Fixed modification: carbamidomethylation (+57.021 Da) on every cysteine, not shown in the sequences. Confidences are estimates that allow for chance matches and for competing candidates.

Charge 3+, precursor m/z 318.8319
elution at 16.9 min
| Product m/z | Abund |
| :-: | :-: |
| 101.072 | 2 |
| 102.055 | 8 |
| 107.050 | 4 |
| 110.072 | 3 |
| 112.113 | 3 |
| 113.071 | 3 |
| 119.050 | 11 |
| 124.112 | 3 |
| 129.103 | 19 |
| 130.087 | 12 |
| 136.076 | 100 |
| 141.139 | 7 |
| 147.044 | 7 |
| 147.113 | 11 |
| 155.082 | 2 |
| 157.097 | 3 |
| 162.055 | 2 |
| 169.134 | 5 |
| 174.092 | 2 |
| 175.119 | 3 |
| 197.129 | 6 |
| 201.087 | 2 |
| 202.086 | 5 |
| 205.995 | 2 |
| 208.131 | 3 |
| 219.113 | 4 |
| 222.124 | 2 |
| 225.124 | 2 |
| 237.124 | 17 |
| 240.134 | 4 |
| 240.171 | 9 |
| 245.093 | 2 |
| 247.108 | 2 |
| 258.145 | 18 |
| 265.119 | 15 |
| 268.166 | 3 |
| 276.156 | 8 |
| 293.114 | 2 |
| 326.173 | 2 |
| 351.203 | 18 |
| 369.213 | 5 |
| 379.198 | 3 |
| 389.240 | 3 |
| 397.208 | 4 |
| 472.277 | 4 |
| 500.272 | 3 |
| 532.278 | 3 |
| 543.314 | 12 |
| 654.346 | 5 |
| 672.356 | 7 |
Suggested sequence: TYEATLEK (high)
Modifications: none
Formula: C42H67N9O16
Error: +3.4 ppm
Share of listed intensity explained: 63%
Backbone bonds with an ion: 4 of 7
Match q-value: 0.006
From protein: Albumin (ALB, P35747)
Order not fixed by the main ion series: T1-Y2, E3-T5
Fragment annotation: 147.113 -> y(1), 276.156 -> y(2), 389.240 -> y(3), 265.119 -> b(2), 129.103 -> y(1)-H2O, 130.087 -> y(1)-NH3, 258.145 -> y(2)-H2O, 472.277 -> y(4)-H2O, 543.314 -> y(5)-H2O, 672.356 -> y(6)-H2O, 247.108 -> b(2)-H2O, 237.124 -> a(2), 201.087 -> EA internal, 293.114 -> YE internal, 102.055 -> E immonium, 136.076 -> Y immonium

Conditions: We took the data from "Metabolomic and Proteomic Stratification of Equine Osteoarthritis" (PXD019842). Taxonomy: Equus caballus. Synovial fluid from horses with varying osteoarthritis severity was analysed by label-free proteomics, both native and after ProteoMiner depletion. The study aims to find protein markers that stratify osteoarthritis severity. The digestion used trypsin. Note that the instrument was Q Exactive.